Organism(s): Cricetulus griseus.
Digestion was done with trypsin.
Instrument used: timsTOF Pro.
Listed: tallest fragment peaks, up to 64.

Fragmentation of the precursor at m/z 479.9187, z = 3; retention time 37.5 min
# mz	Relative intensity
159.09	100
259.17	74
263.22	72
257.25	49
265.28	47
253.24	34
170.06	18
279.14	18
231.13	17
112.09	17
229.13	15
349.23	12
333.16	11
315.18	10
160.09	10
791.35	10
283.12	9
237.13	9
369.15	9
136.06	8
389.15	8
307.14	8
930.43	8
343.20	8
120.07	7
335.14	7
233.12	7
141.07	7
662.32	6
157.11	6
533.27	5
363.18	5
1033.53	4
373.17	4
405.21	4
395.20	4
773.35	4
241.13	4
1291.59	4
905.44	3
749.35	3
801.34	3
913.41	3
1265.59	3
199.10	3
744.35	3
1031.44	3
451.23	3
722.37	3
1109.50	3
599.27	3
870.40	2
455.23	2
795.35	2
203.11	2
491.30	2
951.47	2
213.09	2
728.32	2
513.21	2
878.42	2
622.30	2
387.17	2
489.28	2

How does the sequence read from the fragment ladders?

The precursor ion at m/z 479.9187 carries charge 3+, so its neutral mass is 1436.734 Da.

Stepping through the y ions from the C-terminus, beginning from water plus a proton (19.018):
y(n) 405.21: +386.19 = a gap that this step does not resolve
y(n) 533.27: +128.06 = Q
y(n) 662.32: +129.05 = E
y(n) 791.35: +129.03 = E
Difference between MH+ and the last y ion: 646.39 = a gap consistent with R + W, after taking off the terminal +304.21

The b series is read from the N-terminus and starts from a proton (1.007):
b1 491.30: +490.29 = W with the terminal +304.21
b(n) 1033.53: +542.23 = a gap that this step does not resolve
Interval from the last b ion to the full peptide (MH+ less H2O): 386.20 = a gap that this step does not resolve

The complement of y 791.35 lies 156.10 from b 491.30: R

These singly charged ions give only part of the sequence: [TMTpro]-WREEQ<386.19>.

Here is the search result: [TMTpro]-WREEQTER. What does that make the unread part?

386.19: TER, 386.191 by calculation
Peptide mass: 1436.733 Da (calculated).

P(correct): 0.99
Ions assigned: 112.09 = Imm-R-NH3; 159.09 = Imm-W; 203.11 = y3 2+; 387.17 = y6-H2O 2+; 405.21 = y3; 491.30 = b1; 533.27 = y4; 662.32 = y5; 773.35 = y6-H2O; 791.35 = y6; 930.43 = y7-NH3; 1033.53 = b5